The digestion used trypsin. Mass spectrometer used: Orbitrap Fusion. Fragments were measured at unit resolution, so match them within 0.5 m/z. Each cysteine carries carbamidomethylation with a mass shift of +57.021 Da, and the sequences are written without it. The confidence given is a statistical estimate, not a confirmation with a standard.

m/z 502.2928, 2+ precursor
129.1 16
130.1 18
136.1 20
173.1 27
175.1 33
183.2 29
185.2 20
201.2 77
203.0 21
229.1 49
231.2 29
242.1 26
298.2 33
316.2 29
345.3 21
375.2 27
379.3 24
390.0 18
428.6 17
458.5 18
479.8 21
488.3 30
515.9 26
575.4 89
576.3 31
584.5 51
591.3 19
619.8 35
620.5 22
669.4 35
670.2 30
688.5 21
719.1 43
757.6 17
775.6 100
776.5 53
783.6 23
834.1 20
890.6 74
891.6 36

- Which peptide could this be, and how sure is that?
  IDSLSLLSR
Reliability: high

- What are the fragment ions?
  y7: 775.6
y5: 575.4
a2: 201.2
y8: 890.6
y7 M+1: 776.5
b2: 229.1
y8 M+1: 891.6
y1: 175.1
b3-H2O: 298.2
y5 M+1: 576.3
y4: 488.3
b3: 316.2
y3: 375.2
y7-H2O++: 379.3
y6: 688.5

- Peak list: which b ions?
  b2 and b3.